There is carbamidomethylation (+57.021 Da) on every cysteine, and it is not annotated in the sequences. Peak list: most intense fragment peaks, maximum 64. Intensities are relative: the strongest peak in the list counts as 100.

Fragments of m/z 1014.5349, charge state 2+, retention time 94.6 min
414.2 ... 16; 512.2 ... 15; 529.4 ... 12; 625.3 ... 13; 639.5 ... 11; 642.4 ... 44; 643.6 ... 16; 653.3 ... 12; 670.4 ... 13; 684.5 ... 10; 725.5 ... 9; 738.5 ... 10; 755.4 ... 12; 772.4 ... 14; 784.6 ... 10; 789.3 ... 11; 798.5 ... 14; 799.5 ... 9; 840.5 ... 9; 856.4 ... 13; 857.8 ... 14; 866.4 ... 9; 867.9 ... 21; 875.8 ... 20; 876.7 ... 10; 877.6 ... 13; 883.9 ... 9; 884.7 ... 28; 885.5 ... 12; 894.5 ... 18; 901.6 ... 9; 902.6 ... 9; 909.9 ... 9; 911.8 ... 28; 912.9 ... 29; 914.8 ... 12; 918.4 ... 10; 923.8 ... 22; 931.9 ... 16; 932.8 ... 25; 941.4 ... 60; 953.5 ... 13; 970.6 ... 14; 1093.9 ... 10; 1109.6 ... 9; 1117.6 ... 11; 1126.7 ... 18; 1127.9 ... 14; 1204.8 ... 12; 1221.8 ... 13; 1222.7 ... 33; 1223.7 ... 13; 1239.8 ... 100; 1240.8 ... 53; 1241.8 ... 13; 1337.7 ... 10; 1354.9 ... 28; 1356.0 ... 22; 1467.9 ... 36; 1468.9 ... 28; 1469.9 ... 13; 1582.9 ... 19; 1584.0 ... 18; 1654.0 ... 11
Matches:
- LQKSLNNLNTIDIDANLE [99%]
Molecular formula: C86H146N24O32 | Matched intensity: 49% | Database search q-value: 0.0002 | Protein match: 26S proteasome regulatory subunit rpn501 (rpn501, P0CU17) | Residues: 16-33 | Order not fixed by the main ion series: L1-N6, N9-T10, N16-L17
Peaks accounted for:
b11	1239.8
b17^2	941.4
b11+i	1240.8
b13	1467.9
b11-NH3	1222.7
b12	1354.9
b13+i	1468.9
b8	911.8
b12+i	1356.0
b14	1582.9
b10	1126.7
b14+i	1584.0
b7	798.5
y7-NH3	772.4
b11-NH3+i	1223.7
b11-H2O	1221.8
b15	1654.0
y7	789.3
y10	1117.6
b6	684.5
b10-NH3	1109.6
y8	902.6
b7+i	799.5

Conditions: The specimen is from Schizosaccharomyces pombe OY26. Conditions of this sample: strain: oy26; material: whole cell lysate; extract: in-gel digest with GluC. Proteolysis: Glu-C. MS2 spectra: CID, acquired on LTQ Orbitrap Elite. Fragment m/z values are accurate only to about 0.5.